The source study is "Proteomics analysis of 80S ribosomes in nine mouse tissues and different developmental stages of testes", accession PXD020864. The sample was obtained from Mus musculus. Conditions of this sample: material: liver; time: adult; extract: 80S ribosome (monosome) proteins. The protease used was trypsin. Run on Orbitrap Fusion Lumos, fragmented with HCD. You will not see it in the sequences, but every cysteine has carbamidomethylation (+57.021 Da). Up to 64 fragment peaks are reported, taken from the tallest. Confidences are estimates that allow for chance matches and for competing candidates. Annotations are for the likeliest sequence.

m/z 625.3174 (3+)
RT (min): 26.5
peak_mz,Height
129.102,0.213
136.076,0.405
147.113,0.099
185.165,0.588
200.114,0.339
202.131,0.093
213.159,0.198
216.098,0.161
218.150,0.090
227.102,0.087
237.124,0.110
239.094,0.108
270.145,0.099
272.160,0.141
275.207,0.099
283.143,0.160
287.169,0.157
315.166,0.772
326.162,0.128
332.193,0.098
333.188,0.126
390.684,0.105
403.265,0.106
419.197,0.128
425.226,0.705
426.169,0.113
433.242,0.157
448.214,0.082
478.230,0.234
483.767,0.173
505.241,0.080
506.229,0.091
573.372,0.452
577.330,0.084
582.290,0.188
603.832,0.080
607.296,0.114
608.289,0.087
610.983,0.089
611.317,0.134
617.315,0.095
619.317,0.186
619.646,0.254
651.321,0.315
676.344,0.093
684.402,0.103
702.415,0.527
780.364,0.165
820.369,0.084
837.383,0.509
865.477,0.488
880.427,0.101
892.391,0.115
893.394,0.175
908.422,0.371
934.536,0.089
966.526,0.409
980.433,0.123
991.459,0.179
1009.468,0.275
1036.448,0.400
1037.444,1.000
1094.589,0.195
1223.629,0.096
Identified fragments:
- 147.11: y1 +K
- 275.21: y2 +K
- 403.27: y3 +Q
- 573.37: y5 +GI
- 702.42: y6 +E
- 865.48: y7 +Y
- 433.24: y7++
- 966.53: y8 +T
- 483.77: y8++
- 1094.59: y10 +GA
- 1223.63: y11 +E
- 200.11: b1 +(carb)-R
- 425.23: b3 +PQ
- 651.32: b5 +PE
- 326.16: b5++
- 780.36: b6 +E
- 390.68: b6++
- 837.38: b7 +G
- 419.20: b7++
- 908.42: b8 +A
- 1009.47: b9 +T
- 505.24: b9++
- 129.10: y1-H2O
- 684.40: y6-H2O
- 991.46: b9-H2O
- 880.43: a8
- 619.32: prec-H2O+++
- 619.65: prec-NH3+++
- 227.10: PE internal
- 136.08: imm(Y)
Plausible peptides:
1. (carb)-RPQPEEGATYEGIQKK - good, 85%
2. anything else - speculative, 15%
Theoretical neutral mass: 1872.9330 Da
Error: -1.4 ppm
Share of listed intensity explained: 54%
Bond coverage: 12 of 15
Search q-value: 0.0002
From protein: Cytosolic 10-formyltetrahydrofolate dehydrogenase (Aldh1l1, Q8R0Y6)
Residues whose order the peaks leave open: P2-Q3, P4-E5, G12-I13